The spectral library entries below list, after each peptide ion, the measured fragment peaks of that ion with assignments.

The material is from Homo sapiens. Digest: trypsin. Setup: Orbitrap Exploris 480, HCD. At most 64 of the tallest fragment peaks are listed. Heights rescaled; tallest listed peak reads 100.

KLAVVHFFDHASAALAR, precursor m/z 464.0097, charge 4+
#1 (120.081;88) imm(F)
#2 (129.102;75)
#3 (130.066;13)
#4 (131.082;15)
#5 (136.076;41)
#6 (143.119;18)
#7 (147.111;15)
#8 (158.091;16) y1-NH3
#9 (169.061;13)
#10 (173.720;12)
#11 (174.309;10)
#12 (175.119;48) y1
#13 (185.127;14) int. LA
#14 (201.124;14)
#15 (228.449;35)
#16 (228.481;100)
#17 (229.119;14)
#18 (233.166;17)
#19 (246.156;16) y2
#20 (259.090;13)
#21 (285.136;15) int. HF
#22 (348.334;12)
#23 (360.029;23)
#24 (361.025;19)
#25 (383.877;16)
#26 (399.223;18)
#27 (430.096;13)
#28 (430.275;29) y4
#29 (431.090;18)
#30 (485.223;14)
#31 (501.317;28) y5
#32 (519.773;15)
#33 (520.774;17) b9-NH3++
#34 (529.299;15) b9++
#35 (529.784;18)
#36 (588.343;82) y6
#37 (594.303;27) y11-H2O++
#38 (603.308;16) y11++
#39 (659.386;34) y7
#40 (671.837;22) y12++
#41 (816.414;17)
#42 (822.462;16)
#43 (1058.544;17) y10
#44 (1172.195;19)
#45 (1205.602;17) y11
ID confidence: almost certain, 99%